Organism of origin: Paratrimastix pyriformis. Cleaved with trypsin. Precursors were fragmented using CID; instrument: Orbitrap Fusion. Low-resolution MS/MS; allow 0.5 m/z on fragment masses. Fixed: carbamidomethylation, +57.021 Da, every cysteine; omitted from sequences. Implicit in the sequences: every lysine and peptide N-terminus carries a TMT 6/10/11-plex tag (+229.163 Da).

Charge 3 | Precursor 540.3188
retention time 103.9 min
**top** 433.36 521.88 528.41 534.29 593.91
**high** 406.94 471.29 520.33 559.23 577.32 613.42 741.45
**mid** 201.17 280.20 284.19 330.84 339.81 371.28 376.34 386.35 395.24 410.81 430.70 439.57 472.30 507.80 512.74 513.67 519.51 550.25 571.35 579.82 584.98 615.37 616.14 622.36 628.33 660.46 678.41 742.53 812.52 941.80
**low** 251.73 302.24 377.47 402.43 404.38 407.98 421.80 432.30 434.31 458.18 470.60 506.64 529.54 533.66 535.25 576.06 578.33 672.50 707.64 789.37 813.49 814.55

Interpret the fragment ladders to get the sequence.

Taking the precursor at m/z 540.3188 with its charge of 3+, we get a neutral mass of 1617.935 Da.

Reading from the C-terminal end, the y series starts at water plus a proton (19.018):
y1 376.34: +357.32 = K(+229.16)
y2 433.36: +57.02 = G
y3 520.33: +86.97 = S
y4 577.32: +56.99 = G
y5 678.41: +101.09 = T
Gap from the last y ion to MH+: 940.53 = an open gap

In the b series, reading runs from the N-terminus and begins at a proton (1.007):
b? 571.35: +570.34 = an open gap
b? 628.33: +56.98 = G
b? 741.45: +113.12 = L/I
b? 812.52: +71.07 = A

The complement of y 678.41 lies 129.02 from b 812.52: E

Together the steps give <gap 570.34>GLAETGSGK, with each open stretch written as its mass. Any L could be I.

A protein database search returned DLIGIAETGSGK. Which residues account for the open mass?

[+229.1629]-DLI weighs 570.358, for the gap of 570.34.
Peptide mass: 1617.934 Da (calculated).

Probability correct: 99%
Marked peaks: b5^2 (371.28); y1 (376.34); y1 iso1 (377.47); y6^2 (404.38); b6^2 (406.94); y7-H2O^2 (430.70); y2 (433.36); y2 iso1 (434.31); b7^2 (471.29); b8-H2O^2 (512.74); y3 (520.33); b8^2 (521.88); precursor-H2O^3 (534.29); b9^2 (550.25); b3 (571.35); y4 (577.32); y4 iso1 (578.33); b10-H2O^2 (584.98); b10^2 (593.91); b11-H2O^2 (613.42); b11^2 (622.36); b4 (628.33); y5-H2O (660.46); y5 (678.41); b5 (741.45); b5 iso1 (742.53); b6 (812.52); b6 iso1 (813.49)